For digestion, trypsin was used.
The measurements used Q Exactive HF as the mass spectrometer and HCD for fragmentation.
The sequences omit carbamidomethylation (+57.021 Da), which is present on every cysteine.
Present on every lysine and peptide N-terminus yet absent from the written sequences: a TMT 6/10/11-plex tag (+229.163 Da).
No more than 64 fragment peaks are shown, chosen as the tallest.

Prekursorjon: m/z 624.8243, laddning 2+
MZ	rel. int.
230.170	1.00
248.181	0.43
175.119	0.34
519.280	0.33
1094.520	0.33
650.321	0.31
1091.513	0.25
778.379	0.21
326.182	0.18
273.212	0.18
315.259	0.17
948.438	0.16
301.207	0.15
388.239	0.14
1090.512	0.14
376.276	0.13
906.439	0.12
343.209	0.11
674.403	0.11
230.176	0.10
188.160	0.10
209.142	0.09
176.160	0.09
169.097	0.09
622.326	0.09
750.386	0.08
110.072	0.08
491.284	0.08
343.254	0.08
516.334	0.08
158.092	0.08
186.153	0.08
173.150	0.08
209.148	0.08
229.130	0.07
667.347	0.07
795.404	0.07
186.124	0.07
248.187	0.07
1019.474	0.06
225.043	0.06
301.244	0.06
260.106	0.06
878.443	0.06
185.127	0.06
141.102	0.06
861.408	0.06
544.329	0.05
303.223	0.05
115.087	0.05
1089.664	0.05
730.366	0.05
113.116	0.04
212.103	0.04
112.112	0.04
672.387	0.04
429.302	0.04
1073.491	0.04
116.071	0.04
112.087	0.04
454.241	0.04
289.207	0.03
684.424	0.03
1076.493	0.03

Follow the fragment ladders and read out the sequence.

The precursor has m/z 624.8243 and charge 2+, which gives a neutral mass of 1247.634 Da.

From the C-terminus, the y series, with water plus one proton (19.018) as its origin:
y1 175.119: +156.101 = R
y3 343.209: +168.090 = a mass that would fit A + P
y(n) 730.366: +387.157 = a gap, not read here
y(n) 861.408: +131.042 = M
y(n) 948.438: +87.030 = S
From the last y ion to the whole peptide (MH+): 300.20 = A with the terminal +229.16

b series | from N-terminus | start H+ (1.007):
b1 301.207: +300.200 = A with the terminal +229.16
b2 388.239: +87.032 = S
b3 519.280: +131.041 = M
b4 650.321: +131.041 = M
b5 778.379: +128.058 = Q
b6 906.439: +128.060 = Q
Step from the final b ion to the whole peptide (MH+ - H2O): 324.19 = a gap, not read here

What the steps support is ASMMQQ[168.090]R; they leave the rest open.

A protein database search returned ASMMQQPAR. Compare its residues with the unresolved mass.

- PA: calculated 168.090, observed 168.090
Peptide mass: 1247.632 Da (calculated).

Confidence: confident, 99%
Peak identities: Imm-R-NH3 = 112.087, y1-NH3 = 158.092, y1 = 175.119, y2-NH3 = 229.130, intact tag = 230.170, a1 = 273.212, b1 = 301.207, y3-NH3 = 326.182, y3 = 343.209, b2 = 388.239, y4-NH3 = 454.241, a3 = 491.284, b3 = 519.280, a4 = 622.326, b4 = 650.321, y6 = 730.366, a5 = 750.386, b5 = 778.379, y7 = 861.408, a6 = 878.443, b6 = 906.439, y8 = 948.438